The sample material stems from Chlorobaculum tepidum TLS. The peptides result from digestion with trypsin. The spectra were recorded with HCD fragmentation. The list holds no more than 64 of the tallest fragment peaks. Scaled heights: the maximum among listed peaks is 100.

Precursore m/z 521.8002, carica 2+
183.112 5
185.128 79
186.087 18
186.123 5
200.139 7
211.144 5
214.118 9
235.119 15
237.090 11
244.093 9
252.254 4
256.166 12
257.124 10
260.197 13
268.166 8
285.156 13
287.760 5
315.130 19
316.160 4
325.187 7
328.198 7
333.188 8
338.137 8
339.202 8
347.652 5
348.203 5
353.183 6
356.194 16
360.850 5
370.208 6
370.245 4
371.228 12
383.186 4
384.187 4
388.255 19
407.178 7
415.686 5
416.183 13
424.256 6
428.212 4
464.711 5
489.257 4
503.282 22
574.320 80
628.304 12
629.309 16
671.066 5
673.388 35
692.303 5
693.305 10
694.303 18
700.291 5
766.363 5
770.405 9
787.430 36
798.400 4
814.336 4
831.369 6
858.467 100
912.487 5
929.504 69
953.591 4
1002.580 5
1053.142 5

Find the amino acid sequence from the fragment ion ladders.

The precursor at m/z 521.8002, charge 2+, has a neutral mass of 1041.586 Da.

Starting from water plus a proton (19.018), the y series reads from the C-terminus:
y2 260.197: +241.179 = a gap that fits K + L/I (order open)
y3 388.255: +128.058 = Q
y4 503.282: +115.027 = D
y5 574.320: +71.038 = A
y6 673.388: +99.068 = V
y7 787.430: +114.042 = N
y8 858.467: +71.037 = A
y9 929.504: +71.037 = A
MH+ - last y ion: 113.09 = L/I

We read the b series from the N-terminus, starting from a proton (1.007):
b2 185.128: +184.121 = a gap that fits A + L/I (order open)
b3 256.166: +71.038 = A
b4 370.208: +114.042 = N

Partial sequence: LAANVADQ[241.179 Da]. L is written for L/I.

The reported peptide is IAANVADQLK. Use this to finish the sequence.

- LK: calculated 241.179, observed 241.179
Whole peptide: calculated 1041.582 Da, measured 1041.586.

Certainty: 99%
Fragment matches: [(858.467, "y8"), (574.320, "y5"), (185.128, "b2"), (929.504, "y9"), (787.430, "y7"), (673.388, "y6"), (503.282, "y4"), (315.130, "ADQ internal"), (388.255, "y3"), (186.087, "AN internal"), (356.194, "AANV internal"), (260.197, "y2"), (285.156, "ANV internal"), (371.228, "y3-17"), (256.166, "b3"), (257.124, "AAN internal"), (770.405, "y7-17"), (244.093, "DQ internal"), (214.118, "NV internal"), (370.208, "b4"), (353.183, "b4-17"), (186.123, "NV-28 internal"), (370.245, "y3-18"), (428.212, "ADQL internal")]